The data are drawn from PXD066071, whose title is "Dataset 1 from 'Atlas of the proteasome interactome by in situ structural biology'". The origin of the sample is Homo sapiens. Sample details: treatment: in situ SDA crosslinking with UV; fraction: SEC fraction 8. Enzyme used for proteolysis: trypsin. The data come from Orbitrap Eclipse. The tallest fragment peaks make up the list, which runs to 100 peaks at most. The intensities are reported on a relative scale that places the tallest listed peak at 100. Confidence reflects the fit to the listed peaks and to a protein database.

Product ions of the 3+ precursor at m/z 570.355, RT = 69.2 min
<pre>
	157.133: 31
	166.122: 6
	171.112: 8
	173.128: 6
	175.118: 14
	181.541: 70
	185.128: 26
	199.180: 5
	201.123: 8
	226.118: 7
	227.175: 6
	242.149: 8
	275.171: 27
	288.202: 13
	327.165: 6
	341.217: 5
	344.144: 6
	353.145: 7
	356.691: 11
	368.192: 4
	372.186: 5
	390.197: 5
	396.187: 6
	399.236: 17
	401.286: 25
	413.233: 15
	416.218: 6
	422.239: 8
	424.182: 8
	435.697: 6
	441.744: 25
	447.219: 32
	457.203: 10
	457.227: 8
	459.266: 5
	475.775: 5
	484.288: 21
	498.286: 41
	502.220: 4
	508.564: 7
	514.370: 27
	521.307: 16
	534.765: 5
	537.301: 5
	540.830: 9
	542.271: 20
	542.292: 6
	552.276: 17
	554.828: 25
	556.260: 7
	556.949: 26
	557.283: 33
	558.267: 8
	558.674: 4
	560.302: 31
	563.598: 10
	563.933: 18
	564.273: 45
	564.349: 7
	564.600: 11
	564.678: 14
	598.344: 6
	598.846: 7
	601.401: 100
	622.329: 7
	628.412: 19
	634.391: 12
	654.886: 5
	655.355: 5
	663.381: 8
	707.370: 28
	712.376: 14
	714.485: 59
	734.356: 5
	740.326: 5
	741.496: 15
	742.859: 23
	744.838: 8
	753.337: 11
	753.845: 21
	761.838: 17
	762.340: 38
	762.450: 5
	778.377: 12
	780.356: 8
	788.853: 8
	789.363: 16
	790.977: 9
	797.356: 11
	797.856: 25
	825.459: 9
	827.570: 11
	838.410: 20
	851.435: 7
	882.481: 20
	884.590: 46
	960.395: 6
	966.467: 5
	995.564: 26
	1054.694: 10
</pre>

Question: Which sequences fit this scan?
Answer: KFEHIGIGLLSLLLR [99%]

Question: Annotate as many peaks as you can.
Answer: {"175.118": "y1 +R", "288.202": "y2 +L", "401.286": "y3 +L", "514.370": "y4 +L", "601.401": "y5 +S", "714.485": "y6 +L", "827.570": "y7 +L", "884.590": "y8 +G", "1054.694": "y10 +GI", "790.977": "y14++", "542.271": "b4", "655.355": "b5 +I", "712.376": "b6 +G", "356.691": "b6++", "825.459": "b7 +I", "413.233": "b7++", "882.481": "b8 +G", "441.744": "b8++", "995.564": "b9 +L", "498.286": "b9++", "554.828": "b10++ +L", "598.344": "b11++ +S", "654.886": "b12++ +L", "564.349": "p-H2O+++", "564.678": "p-NH3+++", "341.217": "internal IGIG", "598.846": "b11++ isotope"}

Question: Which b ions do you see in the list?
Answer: b4, b5, b6, b7, b8, b9, b10, b11 and b12.

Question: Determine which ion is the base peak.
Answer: The identity of the m/z 601.401 peak is y5: the last 5 residues (SLLLR), charge 1+.

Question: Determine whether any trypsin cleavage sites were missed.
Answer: 1, located after K1.